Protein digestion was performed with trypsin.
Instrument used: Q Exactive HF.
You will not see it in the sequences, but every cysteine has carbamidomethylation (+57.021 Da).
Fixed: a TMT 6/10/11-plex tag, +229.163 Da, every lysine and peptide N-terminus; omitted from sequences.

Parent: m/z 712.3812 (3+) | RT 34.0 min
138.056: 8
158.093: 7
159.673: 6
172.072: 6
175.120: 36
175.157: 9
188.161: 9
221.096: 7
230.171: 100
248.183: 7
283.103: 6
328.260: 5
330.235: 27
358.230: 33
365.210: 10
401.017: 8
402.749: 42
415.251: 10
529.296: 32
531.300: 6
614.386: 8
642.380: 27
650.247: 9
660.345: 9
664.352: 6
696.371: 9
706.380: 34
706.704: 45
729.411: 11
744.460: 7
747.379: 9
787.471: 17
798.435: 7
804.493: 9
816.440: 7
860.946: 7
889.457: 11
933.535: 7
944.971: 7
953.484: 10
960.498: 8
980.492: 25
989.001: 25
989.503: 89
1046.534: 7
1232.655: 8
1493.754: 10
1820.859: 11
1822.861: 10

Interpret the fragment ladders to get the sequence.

From precursor m/z 712.3812 and charge 3+, the neutral mass comes to 2134.122 Da.

The y-ion series, read from the C-terminus, with a start of 19.018 (water plus a proton):
y1 175.120: +156.102 = R
y(n) 804.493: +629.373 = a gap of unknown composition
y(n) 933.535: +129.042 = E
y(n) 1232.655: +299.120 = a gap of unknown composition
y(n) 1493.754: +261.099 = a gap that could be F + N
Gap between the last y ion and the whole peptide (MH+): 641.38 = a gap of unknown composition

b ions in order from the N-terminus, measured from a proton (1.007):
b1 358.230: +357.223 = Q with the terminal +229.16
b2 415.251: +57.021 = G
b3 529.296: +114.045 = N
b4 642.380: +113.084 = L/I
b5 729.411: +87.031 = S
b6 816.440: +87.029 = S
b8 960.498: +144.058 = a gap that could be G + S

Across the two ladders, b 816.440 to the complement of y 1232.655: 87.04 = S
Across the two ladders, b 960.498 to the complement of y 1232.655: 57.02 = G
Across the two ladders, b 960.498 to the complement of y 933.535: 242.10 = a gap that could be N + Q

Reading, N- to C-terminus: QGNLSSSG<gap 242.10>E<gap 629.373>R (unresolved stretches are given as masses). Any L could be I.

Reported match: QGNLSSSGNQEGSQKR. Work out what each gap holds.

NQ accounts for the 242.10 gap (calc. 242.102).
GSQK[TMT6plex] accounts for the 629.373 gap (calc. 629.370).
Whole peptide: calculated 2134.113 Da, measured 2134.122.

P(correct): 0.99
Peaks accounted for: {"tag ion": 230.171, "precursor-NH3^3": 706.704, "y5^2": 402.749, "y1": 175.120, "precursor-H2O^3": 706.380, "b1": 358.230, "b3": 529.296, "a1": 330.235, "b4": 642.380, "y5-NH3": 787.471, "y15^2": 889.457, "b5": 729.411, "b2": 415.251, "y12": 1493.754, "y5": 804.493, "y12^2": 747.379, "y10^2": 660.345, "a4": 614.386, "y9": 1232.655, "b8": 960.498, "y6": 933.535, "y14^2": 860.946, "b6": 816.440, "b6-H2O": 798.435, "y1-NH3": 158.093, "y7^2": 531.300, "int(GN)": 172.072}